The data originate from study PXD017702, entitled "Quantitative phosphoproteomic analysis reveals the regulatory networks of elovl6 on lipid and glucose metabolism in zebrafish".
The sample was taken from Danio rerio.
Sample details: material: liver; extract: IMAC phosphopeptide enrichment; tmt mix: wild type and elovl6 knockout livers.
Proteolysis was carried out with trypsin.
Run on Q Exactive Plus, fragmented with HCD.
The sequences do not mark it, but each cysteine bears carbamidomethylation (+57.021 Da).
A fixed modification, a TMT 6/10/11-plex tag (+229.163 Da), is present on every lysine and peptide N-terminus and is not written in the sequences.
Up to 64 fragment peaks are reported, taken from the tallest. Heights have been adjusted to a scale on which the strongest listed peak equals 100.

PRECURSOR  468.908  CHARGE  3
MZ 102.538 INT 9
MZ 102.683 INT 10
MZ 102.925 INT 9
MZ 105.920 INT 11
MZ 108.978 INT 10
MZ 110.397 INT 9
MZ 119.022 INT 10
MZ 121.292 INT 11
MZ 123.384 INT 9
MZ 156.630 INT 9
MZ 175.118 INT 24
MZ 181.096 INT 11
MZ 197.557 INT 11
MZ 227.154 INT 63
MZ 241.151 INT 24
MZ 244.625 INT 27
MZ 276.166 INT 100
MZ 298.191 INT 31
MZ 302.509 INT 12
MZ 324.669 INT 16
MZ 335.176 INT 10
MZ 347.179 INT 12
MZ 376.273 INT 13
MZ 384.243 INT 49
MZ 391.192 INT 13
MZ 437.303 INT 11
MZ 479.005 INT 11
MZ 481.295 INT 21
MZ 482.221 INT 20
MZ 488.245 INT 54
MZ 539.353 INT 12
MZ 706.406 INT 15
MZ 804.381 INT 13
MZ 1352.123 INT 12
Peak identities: y1 +R 175.118, y2 +T 276.166, y3 +D 391.192, y4 +P 488.245, y4++ 244.625, b2 +AT[Phospho] 482.221, b5 +PPQ 804.381, b2-H3PO4 384.243, b3-H3PO4 481.295, b5-H3PO4 706.406
Peptide candidates: {"AT[Phospho]PPQIPDTR": "99%"}
Mods: phosphorylation on T2; Elemental formula: C55[13C]4H99N15[15N]O21P; Share of listed intensity explained: 49%; Backbone bonds with an ion: 6 of 9; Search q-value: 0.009; Source protein: Chromatin modification-related protein MEAF6 (meaf6, Q6AZD3); Measured neutral mass: 1403.702 Da